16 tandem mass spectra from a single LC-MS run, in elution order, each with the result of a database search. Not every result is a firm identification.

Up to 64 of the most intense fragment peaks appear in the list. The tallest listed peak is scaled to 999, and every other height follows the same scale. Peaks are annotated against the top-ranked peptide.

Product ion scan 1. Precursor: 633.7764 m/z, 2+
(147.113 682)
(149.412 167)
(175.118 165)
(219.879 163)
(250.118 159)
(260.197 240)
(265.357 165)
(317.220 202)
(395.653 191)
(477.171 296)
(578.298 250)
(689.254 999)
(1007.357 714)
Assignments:
ion	m/z
y1	147.113
y2	260.197
y3	317.220
y5	578.298
b3	477.171
b5	689.254
b6^2+	395.653
b8	1007.357
Peptide call: RC(+57.02)C(+57.02)PDTC(+57.02)GIK [very high]
PTMs: carbamidomethylation on C2, carbamidomethylation on C3 and carbamidomethylation on C7
Monoisotopic mass: 1265.5315 Da
Mass error: +5.3 ppm
Bond coverage: 6 of 9
Residues the ladder does not order: R1-C3, P4-D5

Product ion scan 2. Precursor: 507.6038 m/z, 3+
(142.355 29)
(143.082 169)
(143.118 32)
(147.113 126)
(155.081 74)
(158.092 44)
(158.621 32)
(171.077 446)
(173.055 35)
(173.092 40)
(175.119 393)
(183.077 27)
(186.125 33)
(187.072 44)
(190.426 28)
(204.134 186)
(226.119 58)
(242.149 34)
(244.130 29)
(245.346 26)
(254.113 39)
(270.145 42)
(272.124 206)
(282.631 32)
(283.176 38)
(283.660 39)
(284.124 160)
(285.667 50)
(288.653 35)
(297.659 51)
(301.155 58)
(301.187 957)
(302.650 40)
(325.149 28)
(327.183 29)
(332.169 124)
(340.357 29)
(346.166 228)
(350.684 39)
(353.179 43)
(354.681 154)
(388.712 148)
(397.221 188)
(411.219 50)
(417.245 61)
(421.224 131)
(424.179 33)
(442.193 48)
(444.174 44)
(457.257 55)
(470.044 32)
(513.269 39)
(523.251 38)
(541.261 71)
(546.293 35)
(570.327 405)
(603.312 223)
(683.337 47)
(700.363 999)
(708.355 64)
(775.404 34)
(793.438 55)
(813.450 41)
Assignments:
ion	m/z
y1	175.119
y3	417.245
y4	546.293
y5	603.312
y6	700.363
y6^2+	350.684
y7	813.450
b4	457.257
b5^2+	297.659
b6	708.355
b6^2+	354.681
b7^2+	411.219
y1-NH3	158.092
y6-NH3	683.337
b5-H2O^2+	288.653
b6-NH3^2+	346.166
internal-PGE	284.124
Peptide call: GRKDHNIPGELER [very high]
PTMs: none
Monoisotopic mass: 1519.7855 Da
Mass error: +2.6 ppm
Bond coverage: 8 of 12
Residues the ladder does not order: G1-D4, L11-E12

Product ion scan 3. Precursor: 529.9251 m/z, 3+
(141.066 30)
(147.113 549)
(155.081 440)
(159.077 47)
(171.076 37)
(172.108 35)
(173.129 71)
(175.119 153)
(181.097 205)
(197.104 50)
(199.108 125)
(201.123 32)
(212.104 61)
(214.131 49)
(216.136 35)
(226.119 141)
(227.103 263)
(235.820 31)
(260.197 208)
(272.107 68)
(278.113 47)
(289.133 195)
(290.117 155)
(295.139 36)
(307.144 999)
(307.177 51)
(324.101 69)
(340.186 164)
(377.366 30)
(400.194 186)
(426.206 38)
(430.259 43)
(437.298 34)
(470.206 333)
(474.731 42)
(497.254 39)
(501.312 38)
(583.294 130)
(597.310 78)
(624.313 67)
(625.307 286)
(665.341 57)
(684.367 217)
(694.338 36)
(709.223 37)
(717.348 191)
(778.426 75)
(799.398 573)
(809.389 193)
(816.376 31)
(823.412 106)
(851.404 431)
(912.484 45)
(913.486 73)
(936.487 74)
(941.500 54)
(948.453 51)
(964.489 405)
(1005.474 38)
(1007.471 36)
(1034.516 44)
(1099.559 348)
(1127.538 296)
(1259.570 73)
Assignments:
ion	m/z
y1	147.113
y2	307.144
y3	470.206
y4	583.294
y6	809.389
y10^2+	624.313
y12^2+	717.348
b2	155.081
b3	212.104
b10	1005.474
y2-H2O	289.133
y2-NH3	290.117
internal-PEL	340.186
internal-GEGR	400.194
Peptide call: GPGEGRPQPELYC(+57.02)K [very high]
PTMs: carbamidomethylation on C13
Monoisotopic mass: 1586.7511 Da
Mass error: +1.5 ppm
Bond coverage: 8 of 13
Residues the ladder does not order: G1-P2, G5-Q8, P9-E10

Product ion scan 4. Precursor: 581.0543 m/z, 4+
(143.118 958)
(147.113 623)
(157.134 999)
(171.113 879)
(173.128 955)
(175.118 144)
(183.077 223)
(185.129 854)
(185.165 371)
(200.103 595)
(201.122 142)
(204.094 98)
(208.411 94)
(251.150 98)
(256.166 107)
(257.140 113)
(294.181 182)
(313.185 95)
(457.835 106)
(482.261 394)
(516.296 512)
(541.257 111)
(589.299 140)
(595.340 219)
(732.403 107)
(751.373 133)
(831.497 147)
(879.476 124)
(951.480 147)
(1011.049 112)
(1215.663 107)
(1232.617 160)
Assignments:
ion	m/z
y1	147.113
y2	294.181
y4	482.261
y5	595.340
y6	732.403
y7	879.476
y10	1232.617
b2	171.113
a2	143.118
internal-ALA	256.166
internal-LAQ	313.185
Peptide call: VALAQYSDKLHSEFHLSTFK [high]
PTMs: none
Monoisotopic mass: 2320.1852 Da
Mass error: +1.3 ppm
Bond coverage: 8 of 19
Residues the ladder does not order: V1-A2, L3-L10, H11-E13, S17-T18

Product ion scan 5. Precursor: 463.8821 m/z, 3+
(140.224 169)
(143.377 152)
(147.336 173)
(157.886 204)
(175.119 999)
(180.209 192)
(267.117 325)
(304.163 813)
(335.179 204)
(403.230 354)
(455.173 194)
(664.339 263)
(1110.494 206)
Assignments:
ion	m/z
y1	175.119
y2	304.163
y3	403.230
y5	664.339
a2	267.117
Peptide call: MYTGLC(+57.02)NFVER [high]
PTMs: carbamidomethylation on C6
Monoisotopic mass: 1388.6217 Da
Mass error: +2.0 ppm
Bond coverage: 4 of 10
Residues the ladder does not order: M1-C6, N7-F8

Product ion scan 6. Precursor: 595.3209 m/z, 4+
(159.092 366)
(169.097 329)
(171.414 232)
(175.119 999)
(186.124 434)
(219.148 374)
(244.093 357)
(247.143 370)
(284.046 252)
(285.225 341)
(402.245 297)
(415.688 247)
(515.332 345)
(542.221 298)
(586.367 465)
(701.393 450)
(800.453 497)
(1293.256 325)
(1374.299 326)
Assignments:
ion	m/z
y1	175.119
y3	402.245
y4	515.332
y5	586.367
y6	701.393
b2	244.093
internal-KG	186.124
internal-VF-CO	219.148
internal-VF	247.143
Peptide call: DQNVFVAQKGFESKVDAILNR [high]
PTMs: none
Monoisotopic mass: 2377.2390 Da
Mass error: +6.5 ppm
Bond coverage: 6 of 20
Residues the ladder does not order: D1-Q2, N3-V15, L19-N20

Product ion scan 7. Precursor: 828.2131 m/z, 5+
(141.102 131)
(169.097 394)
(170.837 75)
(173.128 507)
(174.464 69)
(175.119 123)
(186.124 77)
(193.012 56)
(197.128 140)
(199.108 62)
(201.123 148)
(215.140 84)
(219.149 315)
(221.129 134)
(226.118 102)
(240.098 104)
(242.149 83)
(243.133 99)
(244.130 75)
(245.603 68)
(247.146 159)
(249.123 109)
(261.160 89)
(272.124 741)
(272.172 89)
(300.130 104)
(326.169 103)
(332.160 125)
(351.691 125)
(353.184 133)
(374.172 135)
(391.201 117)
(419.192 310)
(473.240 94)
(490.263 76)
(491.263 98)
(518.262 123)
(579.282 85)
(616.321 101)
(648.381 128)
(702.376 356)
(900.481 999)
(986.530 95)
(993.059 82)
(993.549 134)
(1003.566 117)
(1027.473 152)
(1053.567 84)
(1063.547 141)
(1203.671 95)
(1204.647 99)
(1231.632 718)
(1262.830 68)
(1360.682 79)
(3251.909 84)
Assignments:
ion	m/z
y1	175.119
y6	702.376
y6^2+	351.691
y8	900.481
y9	1063.547
y11	1231.632
y11^2+	616.321
y12	1360.682
b3	272.124
b4	419.192
b5	518.262
a3	244.130
a5	490.263
internal-PA-CO	141.102
internal-PA	169.097
internal-SI-CO	173.128
internal-VP	197.128
internal-PT	199.108
internal-SI	201.123
internal-IT	215.140
internal-VF-CO	219.149
internal-TF-CO	221.129
internal-LQ	242.149
internal-LE	243.133
internal-VF	247.146
internal-TF	249.123
internal-FL	261.160
internal-QGN	300.130
internal-PAY	332.160
internal-PTPG	353.184
Peptide call: GDVFVPMESRPDVVLQGNQM(+15.99)SITFLEPAYPTPGHVHR [low]; GDVFVPM(+15.99)ESRPDVVLQGNQMSITFLEPAYPTPGHVHR [low]
The doubt is over which residue is modified.

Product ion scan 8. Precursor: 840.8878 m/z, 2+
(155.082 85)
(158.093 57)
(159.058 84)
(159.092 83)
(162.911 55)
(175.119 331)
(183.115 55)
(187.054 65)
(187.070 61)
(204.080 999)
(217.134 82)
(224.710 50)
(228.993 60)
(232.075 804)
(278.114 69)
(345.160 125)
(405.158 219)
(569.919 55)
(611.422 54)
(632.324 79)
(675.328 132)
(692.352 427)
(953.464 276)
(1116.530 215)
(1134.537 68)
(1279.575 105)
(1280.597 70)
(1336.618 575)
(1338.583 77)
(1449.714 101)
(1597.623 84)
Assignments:
ion	m/z
y1	175.119
y5	692.352
y7	953.464
y8	1116.530
y9	1279.575
y10	1336.618
y11	1449.714
b2	232.075
b3	345.160
y1-NH3	158.093
y5-NH3	675.328
a2	204.080
internal-YN	278.114
internal-PFC(+57.02)	405.158
Peptide call: C(+57.02)AIGYYNFPFC(+57.02)LR [very high]
PTMs: carbamidomethylation on C1 and carbamidomethylation on C11
Monoisotopic mass: 1679.7589 Da
Mass error: +1.3 ppm
Bond coverage: 7 of 12
Residues the ladder does not order: C1-A2, N7-F8, P9-L12

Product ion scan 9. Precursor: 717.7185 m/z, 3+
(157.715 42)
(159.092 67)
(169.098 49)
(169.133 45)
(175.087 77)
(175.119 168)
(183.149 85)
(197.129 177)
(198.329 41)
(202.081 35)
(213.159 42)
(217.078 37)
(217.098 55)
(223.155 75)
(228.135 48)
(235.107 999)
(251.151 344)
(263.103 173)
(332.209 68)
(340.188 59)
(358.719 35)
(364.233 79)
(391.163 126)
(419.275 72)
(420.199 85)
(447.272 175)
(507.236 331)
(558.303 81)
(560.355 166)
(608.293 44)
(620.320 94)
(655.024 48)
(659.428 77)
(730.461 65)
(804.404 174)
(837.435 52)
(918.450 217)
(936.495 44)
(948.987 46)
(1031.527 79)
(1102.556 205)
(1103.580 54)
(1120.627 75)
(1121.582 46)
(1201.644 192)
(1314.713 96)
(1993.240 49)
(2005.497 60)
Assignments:
ion	m/z
y1	175.119
y4	420.199
y5	507.236
y6	620.320
y8	804.404
y9	918.450
y10	1031.527
y11	1102.556
y12	1201.644
y13	1314.713
b2	263.103
b3	391.163
b7	837.435
b10	1120.627
y18-NH3^2+	936.495
b10-NH3	1103.580
a2	235.107
internal-PV-CO	169.133
internal-PV	197.129
internal-NS	202.081
internal-VL	213.159
internal-LH-CO	223.155
internal-LN	228.135
internal-LH	251.151
internal-LHL	364.233
internal-PVLH	447.272
internal-PVLHL	560.355
internal-PVLHLV	659.428
Peptide call: DFQPVLHLVALNSPLSGGMR [very high]
PTMs: none
Monoisotopic mass: 2150.1306 Da
Mass error: +1.4 ppm
Bond coverage: 12 of 19
Residues the ladder does not order: D1-F2, P4-H7, S13-P14, G17-M19

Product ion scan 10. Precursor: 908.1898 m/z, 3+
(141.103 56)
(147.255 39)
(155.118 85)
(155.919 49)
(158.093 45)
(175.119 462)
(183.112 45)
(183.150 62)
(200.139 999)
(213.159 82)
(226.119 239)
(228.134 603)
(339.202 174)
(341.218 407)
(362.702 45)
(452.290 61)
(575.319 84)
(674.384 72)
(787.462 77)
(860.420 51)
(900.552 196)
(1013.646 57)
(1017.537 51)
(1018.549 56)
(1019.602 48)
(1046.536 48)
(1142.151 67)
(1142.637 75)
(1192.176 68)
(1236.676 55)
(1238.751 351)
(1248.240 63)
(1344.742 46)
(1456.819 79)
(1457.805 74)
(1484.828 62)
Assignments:
ion	m/z
y1	175.119
y5	575.319
y6	674.384
y7	787.462
y8	900.552
y9	1013.646
y11	1238.751
y19^2+	1019.602
y22^2+	1142.151
b2	228.134
b3	341.218
b15	1484.828
y1-NH3	158.093
a2	200.139
a15	1456.819
internal-LV	213.159
internal-PQ	226.119
internal-PQL	339.202
internal-PQLL	452.290
Peptide call: NILVSSAGSRITEGVPQLLIVLTADR [high]
PTMs: none
Monoisotopic mass: 2721.5389 Da
Mass error: +3.2 ppm
Bond coverage: 11 of 25
Residues the ladder does not order: N1-I2, S5-A7, G8-V15, P16-Q17, L22-D25

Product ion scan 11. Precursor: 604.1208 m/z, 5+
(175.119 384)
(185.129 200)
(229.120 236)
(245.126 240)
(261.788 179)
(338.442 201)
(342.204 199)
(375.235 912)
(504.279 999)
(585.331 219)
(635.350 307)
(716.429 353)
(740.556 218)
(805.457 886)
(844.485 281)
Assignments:
ion	m/z
y1	175.119
y3	375.235
y4	504.279
y6	716.429
y7	844.485
b6	635.350
b8	805.457
y2-NH3	245.126
y5-H2O	585.331
internal-AL	185.129
internal-VE	229.120
internal-LVE	342.204
Peptide call: VVHAVEVALATFNAESNGSYLQLVEISR [high]
PTMs: none
Monoisotopic mass: 3015.5665 Da
Mass error: +0.4 ppm
Bond coverage: 7 of 27
Residues the ladder does not order: V1-E6, V7-A8, L9-L21, L23-V24, I26-S27

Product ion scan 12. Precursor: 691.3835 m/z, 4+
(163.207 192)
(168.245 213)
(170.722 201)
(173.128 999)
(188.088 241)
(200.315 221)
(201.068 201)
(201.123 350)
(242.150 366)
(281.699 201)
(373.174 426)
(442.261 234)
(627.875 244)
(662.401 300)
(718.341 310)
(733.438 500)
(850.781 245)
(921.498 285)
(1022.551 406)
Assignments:
ion	m/z
y5	662.401
y6	733.438
y8	921.498
y9	1022.551
b2	201.123
b4	442.261
a2	173.128
internal-LQ	242.150
Peptide call: SLLQAVANLPYKGGNTLTGMALNFIR [low]

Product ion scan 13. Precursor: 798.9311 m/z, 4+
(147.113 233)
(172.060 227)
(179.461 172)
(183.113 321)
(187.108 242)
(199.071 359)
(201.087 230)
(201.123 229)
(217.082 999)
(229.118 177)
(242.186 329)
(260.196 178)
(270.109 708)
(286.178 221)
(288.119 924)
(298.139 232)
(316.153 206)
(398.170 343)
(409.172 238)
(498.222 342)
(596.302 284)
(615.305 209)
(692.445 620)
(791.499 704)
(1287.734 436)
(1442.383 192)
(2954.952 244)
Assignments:
ion	m/z
y1	147.113
y2	260.196
y6	692.445
y7	791.499
y12	1287.734
b2	229.118
b3	316.153
b6	615.305
y2-H2O	242.186
b3-H2O	298.139
b5-H2O	498.222
a2	201.123
internal-PGD	270.109
internal-VVS	286.178
internal-SEA	288.119
internal-PGDQ	398.170
internal-PGDQVV	596.302
Peptide call: EVSEAVVDTLESEYLKIPGDQVVSVVFIK [high]
PTMs: none
Monoisotopic mass: 3191.6853 Da
Mass error: +3.1 ppm
Bond coverage: 8 of 28
Residues the ladder does not order: E1-V2, E4-V6, V7-I17, P18-V22, S24-F27

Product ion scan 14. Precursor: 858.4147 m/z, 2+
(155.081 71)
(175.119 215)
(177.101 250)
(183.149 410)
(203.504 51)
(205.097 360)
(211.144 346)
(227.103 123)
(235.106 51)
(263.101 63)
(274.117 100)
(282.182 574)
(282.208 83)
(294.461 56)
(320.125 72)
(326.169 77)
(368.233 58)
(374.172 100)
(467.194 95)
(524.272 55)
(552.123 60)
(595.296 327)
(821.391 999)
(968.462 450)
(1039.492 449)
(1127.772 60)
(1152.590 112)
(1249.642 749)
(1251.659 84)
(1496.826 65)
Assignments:
ion	m/z
y1	175.119
y4	595.296
y6	821.391
y7	968.462
y8	1039.492
y9	1152.590
y10	1249.642
b2	205.097
b4	467.194
a2	177.101
internal-PL-CO	183.149
internal-PL	211.144
internal-PE	227.103
internal-FS	235.106
internal-FD	263.101
internal-SW	274.117
internal-PLA	282.182
internal-GFD	320.125
internal-DPL	326.169
internal-FPE	374.172
Peptide call: FGFDPLAFPEFSWR [very high]
PTMs: none
Monoisotopic mass: 1714.8144 Da
Mass error: +0.3 ppm
Bond coverage: 8 of 13
Residues the ladder does not order: F1-G2, F3-D4, P9-E10, F11-W13

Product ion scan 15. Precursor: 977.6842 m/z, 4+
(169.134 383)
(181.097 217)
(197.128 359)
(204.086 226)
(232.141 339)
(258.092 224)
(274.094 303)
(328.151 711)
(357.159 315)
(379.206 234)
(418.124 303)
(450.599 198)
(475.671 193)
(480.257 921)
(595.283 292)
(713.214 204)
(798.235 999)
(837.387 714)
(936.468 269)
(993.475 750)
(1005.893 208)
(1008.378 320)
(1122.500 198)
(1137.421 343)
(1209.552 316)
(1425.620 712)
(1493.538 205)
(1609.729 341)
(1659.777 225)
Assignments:
ion	m/z
y2	232.141
y3	379.206
y4	480.257
y5	595.283
y7	837.387
y8	936.468
y9	993.475
y10	1122.500
y11	1209.552
y13	1425.620
y15	1609.729
b2	258.092
b3	418.124
b6	798.235
b8	1008.378
b9	1137.421
internal-PV-CO	169.134
internal-PV	197.128
internal-PTE	328.151
internal-C(+57.02)PV	357.159
Peptide call: C(+57.02)PC(+57.02)C(+57.02)YGPLEC(+57.02)PVFPTELAFALDTSEGVNQDTFGR [high]
PTMs: carbamidomethylation on C1, carbamidomethylation on C3, carbamidomethylation on C4 and carbamidomethylation on C10
Monoisotopic mass: 3906.6998 Da
Mass error: +2.0 ppm
Bond coverage: 16 of 33
Residues the ladder does not order: C1-P2, C4-G6, P7-L8, C10-F19, A20-L21, D22-T23, N28-Q29, G33-R34

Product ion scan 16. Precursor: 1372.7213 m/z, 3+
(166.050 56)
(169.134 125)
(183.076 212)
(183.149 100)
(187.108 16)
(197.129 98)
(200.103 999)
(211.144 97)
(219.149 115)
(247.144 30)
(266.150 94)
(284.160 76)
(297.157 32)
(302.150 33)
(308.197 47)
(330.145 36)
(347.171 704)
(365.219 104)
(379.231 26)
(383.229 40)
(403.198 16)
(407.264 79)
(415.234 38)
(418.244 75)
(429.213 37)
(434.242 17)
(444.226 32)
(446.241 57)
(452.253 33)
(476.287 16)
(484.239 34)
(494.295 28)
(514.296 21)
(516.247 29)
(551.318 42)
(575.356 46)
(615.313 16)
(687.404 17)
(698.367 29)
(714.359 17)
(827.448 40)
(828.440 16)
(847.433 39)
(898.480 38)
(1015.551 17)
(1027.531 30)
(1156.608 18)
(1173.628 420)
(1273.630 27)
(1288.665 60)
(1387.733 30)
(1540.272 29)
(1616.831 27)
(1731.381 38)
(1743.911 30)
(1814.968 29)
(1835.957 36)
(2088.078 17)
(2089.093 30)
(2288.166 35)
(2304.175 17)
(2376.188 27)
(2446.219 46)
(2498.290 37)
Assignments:
ion	m/z
y6	687.404
y7	847.433
y10	1173.628
y11	1288.665
y12	1387.733
y16	1814.968
y18	2088.078
y20	2304.175
y22	2446.219
y34^2+	1835.957
b2	200.103
b3	347.171
b4	446.241
y10-NH3	1156.608
b2-NH3	183.076
b3-NH3	330.145
b4-NH3	429.213
a4	418.244
internal-VP-CO	169.134
internal-PL-CO	183.149
internal-VS	187.108
internal-VP	197.129
internal-PL	211.144
internal-FV-CO	219.149
internal-FV	247.144
internal-PVS-H2O	266.150
internal-PVS	284.160
internal-PLP	308.197
internal-PVSV	383.229
internal-VPLP	407.264
internal-PLPVS	494.295
internal-PTKC(+57.02)NL	714.359
y18 isotope	2089.093
Peptide call: AQFVPLPVSVSVEFAVAATDC(+57.02)IAKEVVDPTKC(+57.02)NLLAEK [high]
PTMs: carbamidomethylation on C21 and carbamidomethylation on C32
Monoisotopic mass: 4115.1323 Da
Mass error: +2.4 ppm
Bond coverage: 12 of 37
Residues the ladder does not order: A1-Q2, P5-V16, T19-D20, C21-I22, A23-V26, P29-K31, N33-K38

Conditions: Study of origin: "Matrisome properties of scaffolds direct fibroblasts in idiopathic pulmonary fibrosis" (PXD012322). This one is from Homo sapiens. The study compares decellularized lung scaffolds from healthy donors and idiopathic pulmonary fibrosis (IPF) patients for biomechanics and matrisome composition. Healthy primary lung fibroblasts were repopulated onto both scaffold types in heavy SILAC medium and followed for up to 9 days, so newly made (heavy) proteins could be told apart from preexisting scaffold (light) proteins. The sample: clinical group: healthy. The peptides come from proteins digested with trypsin. Acquisition: HCD on Q Exactive.